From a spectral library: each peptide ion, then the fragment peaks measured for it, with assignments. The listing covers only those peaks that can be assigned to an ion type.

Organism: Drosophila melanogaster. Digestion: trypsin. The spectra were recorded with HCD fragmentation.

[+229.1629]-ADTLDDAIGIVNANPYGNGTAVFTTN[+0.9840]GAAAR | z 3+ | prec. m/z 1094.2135
136.076; 21% [immonium Y]
143.118; 10% [internal IG-CO]
171.113; 7% [internal IG]
175.119; 38% [y1]
186.088; 11% [internal NA]
201.124; 6% [internal LD-CO]
229.119; 7% [internal LD]
230.171; 23% [cleaved tag]
246.157; 8% [y2]
285.157; 5% [internal VNA]
301.209; 7% [b1]
317.194; 7% [y3]
416.236; 10% [b2]
445.253; 100% [y5]
517.285; 11% [b3]
560.280; 10% [y6]
630.368; 12% [b4]
661.328; 13% [y7]
745.396; 22% [b5]
762.374; 12% [y8]
860.423; 57% [b6]
909.447; 21% [y9]
931.459; 86% [b7]
1008.516; 11% [y10]
1016.549; 10% [a8]
1026.534; 7% [b8-H2O]
1044.547; 41% [b8]
1079.556; 11% [y11]
1101.564; 86% [b9]
1214.652; 23% [b10]
1237.628; 11% [y13]
1313.720; 14% [b11]
1408.684; 10% [y15]
1409.688; 14% [y15 isotope]
1427.761; 9% [b12]
1651.779; 8% [y17-NH3]
1668.801; 16% [y17]
ID confidence: high, 99%

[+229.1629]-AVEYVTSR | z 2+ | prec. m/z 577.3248
112.087; 13% [immonium R-NH3]
136.076; 51% [immonium Y]
158.093; 25% [y1-NH3]
175.119; 66% [y1]
230.170; 100% [cleaved tag]
245.125; 12% [y2-NH3]
262.151; 8% [y2]
273.213; 24% [a1]
301.207; 65% [b1]
304.162; 15% [y5-H2O 2+]
346.173; 10% [y3-NH3]
363.200; 5% [y3]
364.188; 3% [internal YVT]
372.281; 7% [a2]
392.182; 10% [internal VEY]
400.276; 16% [b2]
462.267; 4% [y4]
501.324; 8% [a3]
529.319; 66% [b3]
568.319; 6% [prec-H2O 2+]
607.327; 4% [y5-H2O]
625.331; 22% [y5]
664.387; 10% [a4]
692.383; 57% [b4]
754.376; 8% [y6]
763.455; 6% [a5]
791.451; 18% [b5]
853.444; 10% [y7]
874.490; 4% [b6-H2O]
892.501; 6% [b6]
ID confidence: high, 99%

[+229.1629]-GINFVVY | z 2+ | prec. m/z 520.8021
120.081; 51% [immonium F]
136.076; 16% [immonium Y]
182.082; 18% [y1]
230.171; 6% [cleaved tag]
281.150; 6% [y2]
287.192; 8% [b1]
372.282; 7% [a2]
400.276; 14% [b2]
486.326; 8% [a3]
514.320; 100% [b3]
633.394; 57% [a4]
661.389; 73% [b4]
732.462; 10% [a5]
760.456; 11% [b5]
ID confidence: high, 99%

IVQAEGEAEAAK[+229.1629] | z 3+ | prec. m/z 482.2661
115.087; 8% [internal AA-CO]
143.082; 4% [internal AA]
159.077; 3% [internal EG-CO]
169.061; 5% [internal EG-H2O]
172.108; 5% [internal QA-CO]
173.092; 15% [internal AE-CO]
183.077; 11% [internal AE-H2O]
185.165; 32% [a2]
187.072; 26% [internal EG]
200.103; 12% [internal QA]
201.087; 26% [internal AE]
213.160; 13% [b2]
224.160; 5% [y2 2+]
228.135; 10% [internal VQ]
230.170; 22% [cleaved tag]
240.098; 2% [internal AEG-H2O]
258.109; 12% [internal AEG]
272.124; 3% [internal AEA]
298.104; 9% [internal EGE-H2O]
299.172; 5% [internal VQA]
311.135; 6% [internal QAE-H2O]
316.114; 5% [internal EGE]
329.146; 9% [internal QAE]
341.219; 17% [b3]
359.250; 2% [y1-NH3]
376.276; 86% [y1]
386.168; 3% [internal QAEG]
387.152; 7% [internal AEGE]
412.256; 6% [b4]
428.216; 4% [internal VQAE]
447.314; 100% [y2]
518.351; 64% [y3]
541.300; 3% [b5]
598.320; 3% [b6]
629.383; 10% [y4-H2O]
647.394; 15% [y4]
709.353; 1% [b7-H2O]
718.431; 7% [y5]
727.362; 5% [b7]
904.495; 3% [y7]
ID confidence: high, 99%